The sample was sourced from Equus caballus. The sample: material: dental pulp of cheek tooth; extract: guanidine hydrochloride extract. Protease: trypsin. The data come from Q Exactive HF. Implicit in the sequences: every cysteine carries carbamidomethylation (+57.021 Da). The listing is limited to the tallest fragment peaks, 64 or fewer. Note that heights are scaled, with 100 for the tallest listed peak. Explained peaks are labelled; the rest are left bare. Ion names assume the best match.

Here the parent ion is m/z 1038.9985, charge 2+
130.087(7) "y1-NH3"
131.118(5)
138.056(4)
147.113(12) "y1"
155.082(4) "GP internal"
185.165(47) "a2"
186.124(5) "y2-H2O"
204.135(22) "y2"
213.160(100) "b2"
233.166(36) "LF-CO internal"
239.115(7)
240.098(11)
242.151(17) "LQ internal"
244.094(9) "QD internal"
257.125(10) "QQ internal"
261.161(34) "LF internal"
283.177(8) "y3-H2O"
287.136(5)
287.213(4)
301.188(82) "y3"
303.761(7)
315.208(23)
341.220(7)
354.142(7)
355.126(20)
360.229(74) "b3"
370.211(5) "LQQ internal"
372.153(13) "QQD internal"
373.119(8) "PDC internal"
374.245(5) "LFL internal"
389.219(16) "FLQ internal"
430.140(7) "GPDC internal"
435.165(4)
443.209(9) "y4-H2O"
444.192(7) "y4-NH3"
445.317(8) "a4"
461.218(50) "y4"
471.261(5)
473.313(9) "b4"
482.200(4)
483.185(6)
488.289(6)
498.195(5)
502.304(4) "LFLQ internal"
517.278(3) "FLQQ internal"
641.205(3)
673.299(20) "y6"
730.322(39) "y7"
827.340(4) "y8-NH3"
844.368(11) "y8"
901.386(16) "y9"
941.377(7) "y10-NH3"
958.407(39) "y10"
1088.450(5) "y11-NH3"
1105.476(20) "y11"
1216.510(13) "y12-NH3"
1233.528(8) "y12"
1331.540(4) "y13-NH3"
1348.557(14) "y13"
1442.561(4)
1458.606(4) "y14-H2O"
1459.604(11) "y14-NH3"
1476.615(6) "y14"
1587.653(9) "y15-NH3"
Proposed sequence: VLFLQQDQFGGNGPDCPGK (confidence 99%)
PTMs: only the fixed ones
Calculated monoisotopic mass: 2075.9735 Da
Error: +4.3 ppm
Cleavages seen: 16 of 18
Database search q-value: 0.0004
Protein: Lactotransferrin (LTF, O77811)
Protein positions: 616-634
Precursor neutral mass: 2075.982 Da